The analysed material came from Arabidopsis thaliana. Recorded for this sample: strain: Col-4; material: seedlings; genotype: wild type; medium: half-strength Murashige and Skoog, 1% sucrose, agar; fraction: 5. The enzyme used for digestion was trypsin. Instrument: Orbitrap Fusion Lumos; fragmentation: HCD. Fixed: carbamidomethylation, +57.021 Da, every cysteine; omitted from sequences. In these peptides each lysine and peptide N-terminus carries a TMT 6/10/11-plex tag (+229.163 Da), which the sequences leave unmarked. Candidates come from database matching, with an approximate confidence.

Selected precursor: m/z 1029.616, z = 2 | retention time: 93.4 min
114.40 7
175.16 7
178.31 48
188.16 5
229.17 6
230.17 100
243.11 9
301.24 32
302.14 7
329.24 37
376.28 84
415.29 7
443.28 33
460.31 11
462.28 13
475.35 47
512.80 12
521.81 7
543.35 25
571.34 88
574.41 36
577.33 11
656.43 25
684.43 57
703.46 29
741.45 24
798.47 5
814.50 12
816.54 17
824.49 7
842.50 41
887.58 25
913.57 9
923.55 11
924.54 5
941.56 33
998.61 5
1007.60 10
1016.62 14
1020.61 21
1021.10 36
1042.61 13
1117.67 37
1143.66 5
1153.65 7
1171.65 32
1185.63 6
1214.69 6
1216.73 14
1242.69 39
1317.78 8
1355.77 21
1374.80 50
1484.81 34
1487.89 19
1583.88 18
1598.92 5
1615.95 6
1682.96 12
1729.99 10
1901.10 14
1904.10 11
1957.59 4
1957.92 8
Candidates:
  VNQIGTVTEAIEVVK 99%
Observed mass: 2057.217 Da; Order not shown by the fragments: none
Marked peaks:
- 376.28: y1 +K
- 475.35: y2 +V
- 574.41: y3 +V
- 703.46: y4 +E
- 816.54: y5 +I
- 887.58: y6 +A
- 1016.62: y7 +E
- 1117.67: y8 +T
- 1216.73: y9 +V
- 1317.78: y10 +T
- 1374.80: y11 +G
- 1487.89: y12 +I
- 1615.95: y13 +Q
- 1729.99: y14 +N
- 329.24: b1 +V
- 443.28: b2 +N
- 571.34: b3 +Q
- 684.43: b4 +I
- 741.45: b5 +G
- 842.50: b6 +T
- 941.56: b7 +V
- 1042.61: b8 +T
- 1171.65: b9 +E
- 1242.69: b10 +A
- 1355.77: b11 +I
- 1484.81: b12 +E
- 1583.88: b13 +V
- 1682.96: b14 +V
- 998.61: y7-H2O
- 1598.92: y13-NH3
- 824.49: b6-H2O
- 923.55: b7-H2O
- 924.54: b7-NH3
- 1153.65: b9-H2O
- 301.24: a1
- 415.29: a2
- 543.35: a3
- 656.43: a4
- 814.50: a6
- 913.57: a7
- 1143.66: a9
- 1214.69: a10
- 1020.61: prec-H2O^2
- 1021.10: prec-NH3^2
- 243.11: NQ internal
- 302.14: TEA internal
- 230.17: cleaved tag